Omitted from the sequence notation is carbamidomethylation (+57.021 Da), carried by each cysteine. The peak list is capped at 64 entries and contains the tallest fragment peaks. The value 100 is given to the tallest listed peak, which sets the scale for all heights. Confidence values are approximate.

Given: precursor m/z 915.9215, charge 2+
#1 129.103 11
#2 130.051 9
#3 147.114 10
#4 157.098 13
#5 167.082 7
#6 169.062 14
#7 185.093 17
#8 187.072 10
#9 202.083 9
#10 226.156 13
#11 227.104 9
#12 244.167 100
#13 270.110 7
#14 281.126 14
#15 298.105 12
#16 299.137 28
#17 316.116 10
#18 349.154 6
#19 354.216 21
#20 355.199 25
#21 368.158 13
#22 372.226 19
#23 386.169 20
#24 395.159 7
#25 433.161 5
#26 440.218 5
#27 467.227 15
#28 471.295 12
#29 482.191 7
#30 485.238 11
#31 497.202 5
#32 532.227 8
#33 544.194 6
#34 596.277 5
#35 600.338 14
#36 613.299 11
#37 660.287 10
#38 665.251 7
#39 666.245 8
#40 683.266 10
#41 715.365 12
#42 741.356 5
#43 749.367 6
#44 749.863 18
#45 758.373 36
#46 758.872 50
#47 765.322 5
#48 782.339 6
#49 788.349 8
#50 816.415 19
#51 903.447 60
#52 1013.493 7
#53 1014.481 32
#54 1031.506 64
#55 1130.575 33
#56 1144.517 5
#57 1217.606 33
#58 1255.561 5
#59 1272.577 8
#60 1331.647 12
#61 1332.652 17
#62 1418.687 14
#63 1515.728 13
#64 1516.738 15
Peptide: EGEPSNSVQSTDEVQPK (99%)
Molecular formula: C74H119N21O33
Calculated monoisotopic mass: 1829.8279 Da
Precursor mass error: +0.3 ppm
Matched intensity: 86%
Backbone bonds with an ion: 15 of 16
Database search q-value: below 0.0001
Protein match: Venom dipeptidyl peptidase 4 (LOC113501552, A0A7E5WD01)
Organism: Trichoplusia ni
Stretches of unproven order: E1-G2
Fragment matches: y1-H2O at 129.103, y1 at 147.114, int. PS-CO at 157.098, int. PS-H2O at 167.082, b2-H2O at 169.062, int. PS at 185.093, b2 at 187.072, int. SN at 202.083, y2-H2O at 226.156, int. EP at 227.104, y2 at 244.167, int. PSN-H2O at 281.126, b3-H2O at 298.105, int. PSN at 299.137, b3 at 316.116, y3-H2O at 354.216, y3-NH3 at 355.199, y3 at 372.226, int. PSNS at 386.169, b4-H2O at 395.159, int. STDE at 433.161, y4 at 471.295, b5-H2O at 482.191, int. PSNSV at 485.238, y5 at 600.338, int. PSNSVQ at 613.299, b7-H2O at 683.266, y6 at 715.365, y14-H2O 2+ at 749.367, y14-NH3 2+ at 749.863, y14 2+ at 758.373, y14 2+ isotope at 758.872, b8-H2O at 782.339, y7 at 816.415, y8 at 903.447, y9-H2O at 1013.493, y9-NH3 at 1014.481, y9 at 1031.506, y10 at 1130.575, y11 at 1217.606, y12 at 1331.647, y12 isotope at 1332.652, y13 at 1418.687, y14 at 1515.728, y14 isotope at 1516.738

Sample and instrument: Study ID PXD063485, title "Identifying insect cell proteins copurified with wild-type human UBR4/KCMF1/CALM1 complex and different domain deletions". Material from Trichoplusia ni was analysed. Sample details: strain: High Five cells; material: purified recombinant human UBR4/KCMF1/CALM1 complex with copurified insect proteins; extract: HisTrap affinity and size-exclusion purification. Proteolysis: trypsin. The measurements used Orbitrap Exploris 480 as the mass spectrometer and HCD for fragmentation.